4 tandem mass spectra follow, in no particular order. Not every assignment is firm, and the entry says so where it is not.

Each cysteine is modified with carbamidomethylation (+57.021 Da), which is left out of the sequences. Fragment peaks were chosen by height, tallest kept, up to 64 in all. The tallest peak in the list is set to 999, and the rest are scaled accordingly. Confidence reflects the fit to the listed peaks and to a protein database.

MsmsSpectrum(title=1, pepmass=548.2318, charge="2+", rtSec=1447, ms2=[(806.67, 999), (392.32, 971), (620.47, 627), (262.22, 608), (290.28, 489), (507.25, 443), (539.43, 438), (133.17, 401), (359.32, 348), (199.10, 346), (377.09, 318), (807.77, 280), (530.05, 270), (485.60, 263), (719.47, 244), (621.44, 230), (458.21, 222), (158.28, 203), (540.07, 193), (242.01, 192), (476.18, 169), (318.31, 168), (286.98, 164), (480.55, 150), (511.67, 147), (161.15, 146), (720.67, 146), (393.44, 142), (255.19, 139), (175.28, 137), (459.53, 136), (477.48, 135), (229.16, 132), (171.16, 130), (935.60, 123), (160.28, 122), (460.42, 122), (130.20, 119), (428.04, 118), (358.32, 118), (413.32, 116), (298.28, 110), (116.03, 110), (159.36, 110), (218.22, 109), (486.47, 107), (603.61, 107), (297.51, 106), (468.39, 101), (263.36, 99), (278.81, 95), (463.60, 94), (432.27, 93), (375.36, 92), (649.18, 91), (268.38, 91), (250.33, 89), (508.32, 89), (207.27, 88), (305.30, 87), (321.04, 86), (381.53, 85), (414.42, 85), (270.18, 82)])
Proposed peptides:
* CESVIN[Deamidated]GCR: confident, 99%
Monoisotopic mass: 1094.4485 Da; Source protein: Neurogenic locus notch homolog protein 1 (Notch1, Q01705); Precursor neutral mass: 1094.449 Da
Identified fragments:
  133.17 a1
  175.28 y1
  262.22 a2
  290.28 b2
  359.32 b3-H2O
  377.09 b3
  392.32 y3
  393.44 y3 iso1
  458.21 b4-H2O
  468.39 y8++
  476.18 b4
  507.25 y4
  508.32 y4 iso1
  539.43 prec-H2O++
  620.47 y5
  621.44 y5 iso1
  719.47 y6
  720.67 y6 iso1
  806.67 y7
  807.77 y7 iso1
  935.60 y8

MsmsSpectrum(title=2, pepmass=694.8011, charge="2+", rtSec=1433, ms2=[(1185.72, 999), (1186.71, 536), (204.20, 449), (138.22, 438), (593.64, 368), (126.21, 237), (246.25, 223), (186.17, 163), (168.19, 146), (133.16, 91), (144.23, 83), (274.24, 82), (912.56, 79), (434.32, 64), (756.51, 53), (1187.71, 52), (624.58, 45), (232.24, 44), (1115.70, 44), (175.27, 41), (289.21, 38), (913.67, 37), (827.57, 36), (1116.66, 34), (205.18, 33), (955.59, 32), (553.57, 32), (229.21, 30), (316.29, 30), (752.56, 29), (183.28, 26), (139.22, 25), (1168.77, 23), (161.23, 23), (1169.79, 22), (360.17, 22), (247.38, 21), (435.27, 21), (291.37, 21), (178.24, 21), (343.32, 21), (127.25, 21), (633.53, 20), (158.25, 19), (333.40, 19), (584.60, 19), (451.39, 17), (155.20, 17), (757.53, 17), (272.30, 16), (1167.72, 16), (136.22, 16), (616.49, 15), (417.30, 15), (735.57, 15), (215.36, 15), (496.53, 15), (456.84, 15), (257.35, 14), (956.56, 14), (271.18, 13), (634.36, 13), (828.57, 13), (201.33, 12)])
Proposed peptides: no confident match
Precursor neutral mass: 1387.588 Da

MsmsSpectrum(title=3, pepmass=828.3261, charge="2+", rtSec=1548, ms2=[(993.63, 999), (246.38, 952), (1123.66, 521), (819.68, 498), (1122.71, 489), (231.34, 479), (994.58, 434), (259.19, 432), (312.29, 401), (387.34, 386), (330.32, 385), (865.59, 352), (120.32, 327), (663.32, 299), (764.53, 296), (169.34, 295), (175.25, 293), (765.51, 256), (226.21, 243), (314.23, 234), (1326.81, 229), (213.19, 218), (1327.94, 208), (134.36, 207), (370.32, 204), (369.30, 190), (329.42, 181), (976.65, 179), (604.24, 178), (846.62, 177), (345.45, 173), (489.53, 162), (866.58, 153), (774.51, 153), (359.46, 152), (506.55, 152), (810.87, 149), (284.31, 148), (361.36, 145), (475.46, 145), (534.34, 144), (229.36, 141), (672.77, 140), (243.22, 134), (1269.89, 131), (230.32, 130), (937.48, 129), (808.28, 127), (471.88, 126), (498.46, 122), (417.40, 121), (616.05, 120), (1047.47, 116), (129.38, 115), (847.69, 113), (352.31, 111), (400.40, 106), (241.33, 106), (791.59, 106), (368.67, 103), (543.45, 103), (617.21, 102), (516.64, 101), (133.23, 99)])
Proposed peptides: no peptide assigned
Precursor neutral mass: 1654.638 Da

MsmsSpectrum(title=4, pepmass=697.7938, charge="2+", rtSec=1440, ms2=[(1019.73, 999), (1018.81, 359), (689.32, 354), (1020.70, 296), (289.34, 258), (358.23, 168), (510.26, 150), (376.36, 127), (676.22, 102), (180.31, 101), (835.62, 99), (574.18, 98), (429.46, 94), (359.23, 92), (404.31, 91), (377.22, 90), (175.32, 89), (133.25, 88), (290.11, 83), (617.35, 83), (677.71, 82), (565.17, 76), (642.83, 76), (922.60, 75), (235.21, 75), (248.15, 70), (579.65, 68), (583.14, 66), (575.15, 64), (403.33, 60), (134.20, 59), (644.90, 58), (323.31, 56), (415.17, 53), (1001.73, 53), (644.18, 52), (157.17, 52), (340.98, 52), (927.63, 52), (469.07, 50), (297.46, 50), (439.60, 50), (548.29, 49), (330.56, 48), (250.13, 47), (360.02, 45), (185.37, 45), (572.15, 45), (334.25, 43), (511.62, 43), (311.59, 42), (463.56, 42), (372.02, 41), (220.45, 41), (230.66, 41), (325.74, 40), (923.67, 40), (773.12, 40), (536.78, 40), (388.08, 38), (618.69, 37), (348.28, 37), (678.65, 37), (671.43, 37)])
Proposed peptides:
* CSQPSGTCLN[Deamidated]GGR: probable, 90%
Monoisotopic mass: 1393.5714 Da; Source protein: Neurogenic locus notch homolog protein 1 (Notch1, Q01705); Precursor neutral mass: 1393.573 Da
Identified fragments:
  133.25 a1
  175.32 y1
  248.15 b2
  289.34 y3
  348.28 a3
  358.23 b3-H2O
  376.36 b3
  404.31 y4
  617.35 b6
  677.71 y6
  678.65 y6 iso1
  835.62 y8
  922.60 y9
  923.67 y9 iso1
  1001.73 y10-H2O
  1019.73 y10
  1020.70 y10 iso1

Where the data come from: Organism: Mus musculus. Digested with trypsin. Instrument: Orbitrap Fusion, HCD. Fragment m/z values are accurate only to about 0.5.